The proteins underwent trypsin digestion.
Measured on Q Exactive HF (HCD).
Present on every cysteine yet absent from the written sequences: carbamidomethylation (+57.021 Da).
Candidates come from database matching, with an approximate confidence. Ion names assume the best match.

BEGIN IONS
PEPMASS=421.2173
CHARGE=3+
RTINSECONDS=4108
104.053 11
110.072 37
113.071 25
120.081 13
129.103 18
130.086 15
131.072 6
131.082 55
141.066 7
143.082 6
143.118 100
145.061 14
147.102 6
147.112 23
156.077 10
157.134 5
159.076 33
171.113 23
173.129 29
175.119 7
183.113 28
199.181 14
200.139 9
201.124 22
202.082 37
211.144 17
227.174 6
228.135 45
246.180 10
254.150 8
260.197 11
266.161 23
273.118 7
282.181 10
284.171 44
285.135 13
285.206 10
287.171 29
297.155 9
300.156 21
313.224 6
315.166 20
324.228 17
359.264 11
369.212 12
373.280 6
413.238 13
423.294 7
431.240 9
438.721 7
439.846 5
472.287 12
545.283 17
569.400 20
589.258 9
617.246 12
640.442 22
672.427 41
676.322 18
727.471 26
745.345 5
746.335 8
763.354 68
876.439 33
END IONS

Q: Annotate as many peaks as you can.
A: 104.05 [M immonium]; 110.07 [H immonium]; 120.08 [F immonium]; 129.10 [y1-H2O]; 130.09 [y1-NH3]; 131.08 [a2]; 141.07 [b2-H2O]; 147.11 [y1]; 159.08 [b2]; 202.08 [int. SGG]; 228.14 [int. GGL]; 266.16 [y2-H2O]; 273.12 [b4]; 284.17 [y2]; 315.17 [int. SGGL]; 431.24 [y3]; 438.72 [y7^2]; 545.28 [y4]; 676.32 [y5]; 745.35 [y6-H2O]; 746.34 [y6-NH3]; 763.35 [y6]; 876.44 [y7]

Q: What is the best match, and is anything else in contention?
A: ASGGLLSMNFHK - 99%

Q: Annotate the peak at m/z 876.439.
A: m/z 876.439 is assigned as y7, that is, the last 7 residues (LSMNFHK), charge 1+.

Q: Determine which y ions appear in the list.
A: y1, y2, y3, y4, y5, y6 and y7.

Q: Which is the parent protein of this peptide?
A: Dynein-1-beta heavy chain, flagellar inner arm I1 complex (DHC10, Q9MBF8), residues 663 to 674.

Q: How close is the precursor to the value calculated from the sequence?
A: Against the calculated m/z of 421.2168, the error is +1.2 ppm.